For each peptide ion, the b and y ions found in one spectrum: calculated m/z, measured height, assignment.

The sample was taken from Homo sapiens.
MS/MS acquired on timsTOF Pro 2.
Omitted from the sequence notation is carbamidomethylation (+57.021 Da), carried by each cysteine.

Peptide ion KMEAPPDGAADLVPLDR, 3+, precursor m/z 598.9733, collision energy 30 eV
250.645	23	y4++
403.230	10	y3
413.692	12	b8++
449.210	17	b9++
460.222	11	b4
484.729	14	b10++
500.283	100	y4
542.242	17	b11++
557.275	5	b5
598.784	20	b12++
599.351	23	y5
648.319	19	b13++
668.349	14	y13++
712.435	6	y6
769.355	12	b7
826.376	9	b8
827.462	23	y7
897.413	13	b9
898.499	1	y8
968.451	10	b10
969.536	12	y9
1083.478	9	b11
1196.562	14	b12

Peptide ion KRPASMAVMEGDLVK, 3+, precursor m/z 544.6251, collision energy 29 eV
396.202	86	y7++
421.239	57	b8++
486.760	79	b9++
531.314	76	y5
551.281	76	b10++
660.356	94	y6
671.366	46	b6
674.336	5	y13++
742.403	63	b7
791.397	100	y7
841.471	75	b8
890.465	69	y8

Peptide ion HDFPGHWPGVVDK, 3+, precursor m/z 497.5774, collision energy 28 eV
253.093	39	b2
439.191	44	b7++
516.228	36	b9++
517.298	19	y5
546.285	28	y10++
554.236	100	b5
565.762	17	b10++
614.351	36	y6
672.810	49	b12++
677.333	64	y12++
691.295	28	b6

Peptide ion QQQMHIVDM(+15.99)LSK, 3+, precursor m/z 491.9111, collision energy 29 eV
327.145	40	b5++
385.183	30	b3
479.755	52	y8++
494.264	42	y4
545.275	62	y9++
609.291	48	y5
708.360	100	y6
821.444	37	y7

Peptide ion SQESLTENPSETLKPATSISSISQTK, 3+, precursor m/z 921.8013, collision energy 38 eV
545.257	100	b5
646.304	68	b6
674.378	91	y13++
750.399	87	y7
995.029	69	y19++
1051.563	47	y10
1274.653	69	y24++
1561.880	6	y15

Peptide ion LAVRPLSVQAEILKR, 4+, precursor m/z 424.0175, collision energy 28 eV
325.721	7	b6++
416.298	12	y3
529.382	95	y4
537.351	33	b5
650.435	35	b6
658.425	58	y5
705.433	39	y12++
729.462	100	y6
737.467	36	b7
857.520	35	y7

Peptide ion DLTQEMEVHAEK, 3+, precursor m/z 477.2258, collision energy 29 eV
276.155	25	y2
330.166	37	b3
347.193	35	y3
484.251	62	y4
542.242	55	b9++
550.756	49	y9++
583.320	100	y5
601.280	50	y10++
712.362	26	y6
718.308	37	b6
843.403	51	y7
972.445	22	y8
1083.478	36	b9